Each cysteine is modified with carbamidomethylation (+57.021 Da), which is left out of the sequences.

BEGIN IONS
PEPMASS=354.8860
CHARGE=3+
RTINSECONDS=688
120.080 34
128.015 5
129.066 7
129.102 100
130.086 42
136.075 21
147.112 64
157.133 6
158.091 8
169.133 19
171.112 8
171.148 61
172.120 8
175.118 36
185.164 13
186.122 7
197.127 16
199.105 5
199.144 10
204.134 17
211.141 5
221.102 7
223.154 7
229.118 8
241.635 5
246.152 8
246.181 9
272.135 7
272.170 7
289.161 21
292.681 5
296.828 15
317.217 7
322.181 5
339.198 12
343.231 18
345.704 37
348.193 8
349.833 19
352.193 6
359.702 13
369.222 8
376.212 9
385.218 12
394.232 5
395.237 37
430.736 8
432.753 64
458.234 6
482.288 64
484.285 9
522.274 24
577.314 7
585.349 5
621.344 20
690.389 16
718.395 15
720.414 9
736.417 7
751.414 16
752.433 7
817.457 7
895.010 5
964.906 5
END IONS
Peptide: VVIDRHPVK
Confidence: almost certain
Theoretical neutral mass: 1061.6346 Da; Mass error: +1.5 ppm; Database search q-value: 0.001; Measured neutral mass: 1061.636 Da; Residues whose order the peaks leave open: D4-H6
Ions assigned: y1-18 at 129.10 | y7^2 at 432.75 | y1 at 147.11 | y8^2 at 482.29 | a2 at 171.15 | y1-17 at 130.09 | IDRH internal at 522.27 | y3 at 343.23 | y6 at 751.41 | IDR internal at 385.22 | b2 at 199.14 | VIDR internal at 484.29 | y6^2 at 376.21 | b6 at 720.41 | y2 at 246.18 | y3^2 at 172.12 | b7 at 817.46 | b6-17^2 at 352.19

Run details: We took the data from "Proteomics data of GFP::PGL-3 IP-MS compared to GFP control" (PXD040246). The sample derives from Caenorhabditis elegans. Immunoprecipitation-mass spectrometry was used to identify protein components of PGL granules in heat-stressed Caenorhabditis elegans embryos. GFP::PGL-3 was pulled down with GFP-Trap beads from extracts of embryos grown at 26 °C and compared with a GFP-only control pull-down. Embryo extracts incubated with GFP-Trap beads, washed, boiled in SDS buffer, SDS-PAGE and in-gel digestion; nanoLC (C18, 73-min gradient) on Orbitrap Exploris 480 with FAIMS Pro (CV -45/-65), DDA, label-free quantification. The sample: material: embryos; treatment: heat stress (26 °C); extract: GFP-Trap immunoprecipitation. Digestion of the proteins employed trypsin. Mass spectrometer Orbitrap Exploris 480, fragmentation HCD.